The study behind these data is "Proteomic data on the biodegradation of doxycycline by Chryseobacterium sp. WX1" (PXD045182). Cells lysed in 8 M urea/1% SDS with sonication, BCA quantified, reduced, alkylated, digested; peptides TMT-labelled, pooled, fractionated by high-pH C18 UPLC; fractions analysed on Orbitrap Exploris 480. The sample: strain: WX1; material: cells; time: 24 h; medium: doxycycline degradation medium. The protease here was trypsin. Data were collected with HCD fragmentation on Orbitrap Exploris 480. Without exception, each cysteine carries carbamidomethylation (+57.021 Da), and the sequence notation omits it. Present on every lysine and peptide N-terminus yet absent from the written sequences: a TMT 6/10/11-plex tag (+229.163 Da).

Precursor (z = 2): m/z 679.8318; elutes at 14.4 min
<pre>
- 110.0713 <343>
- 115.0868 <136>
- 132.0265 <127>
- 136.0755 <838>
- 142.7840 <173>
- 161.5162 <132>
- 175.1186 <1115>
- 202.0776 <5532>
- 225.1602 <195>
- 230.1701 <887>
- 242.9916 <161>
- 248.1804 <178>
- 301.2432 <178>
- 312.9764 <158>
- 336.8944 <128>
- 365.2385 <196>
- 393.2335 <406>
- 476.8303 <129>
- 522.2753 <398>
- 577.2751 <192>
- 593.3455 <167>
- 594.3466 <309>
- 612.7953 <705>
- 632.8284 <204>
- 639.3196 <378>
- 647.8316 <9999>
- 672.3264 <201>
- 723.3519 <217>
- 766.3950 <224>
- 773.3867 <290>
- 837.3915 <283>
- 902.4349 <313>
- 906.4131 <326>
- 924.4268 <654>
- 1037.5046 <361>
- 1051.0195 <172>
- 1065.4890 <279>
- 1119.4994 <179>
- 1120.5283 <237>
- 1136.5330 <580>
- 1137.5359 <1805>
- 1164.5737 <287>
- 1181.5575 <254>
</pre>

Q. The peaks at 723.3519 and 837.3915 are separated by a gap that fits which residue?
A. The difference is 114.0396, which corresponds to asparagine (N), residue mass 114.0429.

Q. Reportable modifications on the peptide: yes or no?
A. Yes, report oxidation on M8.

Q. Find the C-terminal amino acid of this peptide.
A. Arginine, written R.

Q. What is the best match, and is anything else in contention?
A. YENSNSLM[Oxidation]R - 99%

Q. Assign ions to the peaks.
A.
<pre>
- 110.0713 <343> unassigned
- 115.0868 <136> unassigned
- 132.0265 <127> unassigned
- 136.0755 <838> immonium Y
- 142.7840 <173> unassigned
- 161.5162 <132> unassigned
- 175.1186 <1115> y1
- 202.0776 <5532> unassigned
- 225.1602 <195> unassigned
- 230.1701 <887> tag ion
- 242.9916 <161> unassigned
- 248.1804 <178> unassigned
- 301.2432 <178> unassigned
- 312.9764 <158> unassigned
- 336.8944 <128> unassigned
- 365.2385 <196> a1
- 393.2335 <406> b1
- 476.8303 <129> unassigned
- 522.2753 <398> b2
- 577.2751 <192> unassigned
- 593.3455 <167> unassigned
- 594.3466 <309> unassigned
- 612.7953 <705> unassigned
- 632.8284 <204> unassigned
- 639.3196 <378> unassigned
- 647.8316 <9999> p-64^2
- 672.3264 <201> unassigned
- 723.3519 <217> b4
- 766.3950 <224> unassigned
- 773.3867 <290> y7-64
- 837.3915 <283> b5
- 902.4349 <313> y8-64
- 906.4131 <326> b6-18
- 924.4268 <654> b6
- 1037.5046 <361> b7
- 1051.0195 <172> unassigned
- 1065.4890 <279> unassigned
- 1119.4994 <179> unassigned
- 1120.5283 <237> unassigned
- 1136.5330 <580> unassigned
- 1137.5359 <1805> unassigned
- 1164.5737 <287> unassigned
- 1181.5575 <254> unassigned
</pre>